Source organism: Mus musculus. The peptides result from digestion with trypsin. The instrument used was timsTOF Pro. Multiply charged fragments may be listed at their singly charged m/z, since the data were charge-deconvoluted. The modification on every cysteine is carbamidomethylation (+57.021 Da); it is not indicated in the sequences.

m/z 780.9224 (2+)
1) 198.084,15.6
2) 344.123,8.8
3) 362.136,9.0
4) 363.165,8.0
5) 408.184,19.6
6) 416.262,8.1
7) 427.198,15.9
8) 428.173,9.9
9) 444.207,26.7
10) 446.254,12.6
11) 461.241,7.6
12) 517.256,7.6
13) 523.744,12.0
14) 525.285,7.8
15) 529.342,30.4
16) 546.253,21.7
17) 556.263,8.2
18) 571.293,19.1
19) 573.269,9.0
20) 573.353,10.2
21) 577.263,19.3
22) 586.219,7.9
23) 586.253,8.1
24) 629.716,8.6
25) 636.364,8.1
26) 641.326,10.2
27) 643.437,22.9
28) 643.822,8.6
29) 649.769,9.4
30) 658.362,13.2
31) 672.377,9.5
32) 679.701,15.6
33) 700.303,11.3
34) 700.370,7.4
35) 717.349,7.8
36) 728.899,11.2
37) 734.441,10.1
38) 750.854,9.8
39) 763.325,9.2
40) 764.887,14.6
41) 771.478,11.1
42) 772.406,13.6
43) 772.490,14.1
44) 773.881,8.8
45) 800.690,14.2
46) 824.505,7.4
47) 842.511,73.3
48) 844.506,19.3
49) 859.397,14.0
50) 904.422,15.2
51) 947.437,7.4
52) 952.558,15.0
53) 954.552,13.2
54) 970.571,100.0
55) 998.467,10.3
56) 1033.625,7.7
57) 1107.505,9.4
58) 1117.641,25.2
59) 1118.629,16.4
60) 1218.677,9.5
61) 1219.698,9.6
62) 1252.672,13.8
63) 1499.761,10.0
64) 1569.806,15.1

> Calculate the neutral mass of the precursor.
It is 1559.830 Da, since (m/z − 1.00728) × 2 gives that value.

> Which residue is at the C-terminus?
R, arginine.

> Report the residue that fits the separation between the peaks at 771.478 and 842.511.
The gap comes to 71.033. The residue that fits is alanine (A), residue mass 71.037.

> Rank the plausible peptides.
- DINTFQAEILQLR (0.99)

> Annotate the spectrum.
363.17 → int NTF
416.26 → y3
444.21 → b4
529.34 → y4
573.27 → b5-18
658.36 → y11-17(2+)
771.48 → y6
772.41 → prec-17(2+)
824.51 → y7-18
842.51 → y7
952.56 → y8-18
970.57 → y8
1117.64 → y9
1218.68 → y10

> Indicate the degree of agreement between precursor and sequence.
With a calculated m/z of 780.9227, the error comes to -0.3 ppm.

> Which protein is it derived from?
GRIP and coiled-coil domain-containing protein 2 (Gcc2, Q8CHG3), residues 232 to 244.

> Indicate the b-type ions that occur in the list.
b4.

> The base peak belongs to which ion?
Peak m/z 970.571 -> y8: the last 8 residues (QAEILQLR), charge 1+.